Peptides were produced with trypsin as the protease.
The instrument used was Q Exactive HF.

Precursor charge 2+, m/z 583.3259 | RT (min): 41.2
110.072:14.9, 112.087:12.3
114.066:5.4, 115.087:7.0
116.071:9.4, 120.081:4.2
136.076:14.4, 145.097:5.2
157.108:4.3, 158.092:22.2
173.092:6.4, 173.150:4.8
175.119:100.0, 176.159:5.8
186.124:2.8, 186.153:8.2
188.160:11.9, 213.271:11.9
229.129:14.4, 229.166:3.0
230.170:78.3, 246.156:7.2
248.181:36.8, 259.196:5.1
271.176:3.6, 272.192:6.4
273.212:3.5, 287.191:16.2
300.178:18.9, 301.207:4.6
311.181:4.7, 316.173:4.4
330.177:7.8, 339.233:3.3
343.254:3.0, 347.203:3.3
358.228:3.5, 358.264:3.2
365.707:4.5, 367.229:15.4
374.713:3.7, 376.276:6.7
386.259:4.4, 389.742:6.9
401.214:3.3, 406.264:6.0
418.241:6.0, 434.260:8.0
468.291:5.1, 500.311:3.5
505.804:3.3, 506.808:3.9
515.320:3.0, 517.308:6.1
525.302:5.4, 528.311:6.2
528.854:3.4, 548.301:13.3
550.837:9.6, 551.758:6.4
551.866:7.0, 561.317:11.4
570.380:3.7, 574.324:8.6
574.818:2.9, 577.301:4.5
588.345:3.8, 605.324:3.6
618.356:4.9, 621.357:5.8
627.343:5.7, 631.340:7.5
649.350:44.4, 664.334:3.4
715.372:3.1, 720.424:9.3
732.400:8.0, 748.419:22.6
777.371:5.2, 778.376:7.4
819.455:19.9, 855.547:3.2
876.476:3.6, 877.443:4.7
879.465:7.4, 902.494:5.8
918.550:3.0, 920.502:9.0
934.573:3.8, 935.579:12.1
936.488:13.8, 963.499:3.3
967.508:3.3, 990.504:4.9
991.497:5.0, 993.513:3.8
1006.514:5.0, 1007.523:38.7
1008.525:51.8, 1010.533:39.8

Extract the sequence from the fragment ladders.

Neutral precursor mass: 1164.637 Da, from m/z 583.3259 at charge 2+.

We read the y series from the C-terminus, starting from water plus a proton (19.018):
y1 175.119: +156.101 = R
y2 246.156: +71.037 = A
y3 347.203: +101.047 = T
y4 418.241: +71.038 = A
y5 517.308: +99.067 = V
y6 618.356: +101.048 = T
y7 732.400: +114.044 = N
y8 879.465: +147.065 = F
Subtracting the last y ion from MH+: 286.18 = G with the terminal +229.16

The b-ion series, read from the N-terminus, with a start of 1.007 (one proton):
b1 287.191: +286.184 = G with the terminal +229.16
b2 434.260: +147.069 = F
b3 548.301: +114.041 = N
b4 649.350: +101.049 = T
b5 748.419: +99.069 = V
b6 819.455: +71.036 = A
b7 920.502: +101.047 = T
From the last b ion to the whole peptide (MH+ - H2O): 227.13 = a gap that may be A + R, or L/I + N, or Q + V (this step gives no order)

It matches [+229.1629]-GFNTVATAR, which is 1164.645 Da by calculation.

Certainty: 0.99
Ion assignments: immonium R-17 (112.087) | immonium F (120.081) | y1-18 (157.108) | y1-17 (158.092) | y1 (175.119) | y2-17 (229.129) | whole tag (230.170) | y2 (246.156) | a1 (259.196) | b1 (287.191) | y3-17 (330.177) | y3 (347.203) | y4-17 (401.214) | a2 (406.264) | y4 (418.241) | b2 (434.260) | y5 (517.308) | b3 (548.301) | precursor-18(2+) (574.324) | precursor-17(2+) (574.818) | y6 (618.356) | a4 (621.357) | b4-18 (631.340) | b4 (649.350) | y7-17 (715.372) | a5 (720.424) | y7 (732.400) | b5 (748.419) | b6 (819.455) | y8 (879.465) | b7-18 (902.494) | b7 (920.502)